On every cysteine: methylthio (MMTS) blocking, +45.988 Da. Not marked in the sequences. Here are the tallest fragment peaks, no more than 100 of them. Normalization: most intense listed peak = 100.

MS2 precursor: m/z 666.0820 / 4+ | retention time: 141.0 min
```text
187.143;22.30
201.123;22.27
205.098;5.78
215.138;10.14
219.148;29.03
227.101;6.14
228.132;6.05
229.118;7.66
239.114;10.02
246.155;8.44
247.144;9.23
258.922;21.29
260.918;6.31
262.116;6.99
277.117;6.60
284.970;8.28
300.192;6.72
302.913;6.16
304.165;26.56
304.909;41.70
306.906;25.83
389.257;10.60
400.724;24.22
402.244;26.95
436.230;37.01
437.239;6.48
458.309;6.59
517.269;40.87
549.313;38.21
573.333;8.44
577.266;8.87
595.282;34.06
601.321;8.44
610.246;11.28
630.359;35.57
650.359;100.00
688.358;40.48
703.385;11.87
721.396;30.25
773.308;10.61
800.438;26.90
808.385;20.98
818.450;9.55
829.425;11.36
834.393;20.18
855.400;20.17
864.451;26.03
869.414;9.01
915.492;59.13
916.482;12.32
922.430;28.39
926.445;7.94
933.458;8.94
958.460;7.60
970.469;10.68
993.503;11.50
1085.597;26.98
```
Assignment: KTLEEIN[+0.9840]ELYHDEIDPATLNFR, 85%
Modified residues: deamidation on N7; Molecular formula: C118H181N29O41; Precursor mass error: +0.7 ppm; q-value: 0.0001; Protein match: Inorganic phosphate transporter PHO84 (PHO84, P25297); Organism: Saccharomyces cerevisiae; Neutral mass: 2660.299 Da; Stretches of unproven order: K1-E5, I6-N7, L9-E13, I14-D15, N20-R22
Fragment matches: 650.359 [y5], 549.313 [y4], 436.230 [y3], 721.396 [y6], 922.430 [b15++], 800.438 [y7-H2O], 400.724 [y7-H2O++], 808.385 [b13++], 703.385 [y6-H2O], 829.425 [b7], 818.450 [y7], 601.321 [b5], 958.460 [b8]

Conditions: Source species: Saccharomyces cerevisiae. Recorded for this sample: material: whole cell lysate, affinity pulldown eluate; medium: YPD; time: mid-exponential phase. Proteins were proteolysed with trypsin. The instrument was Q Exactive.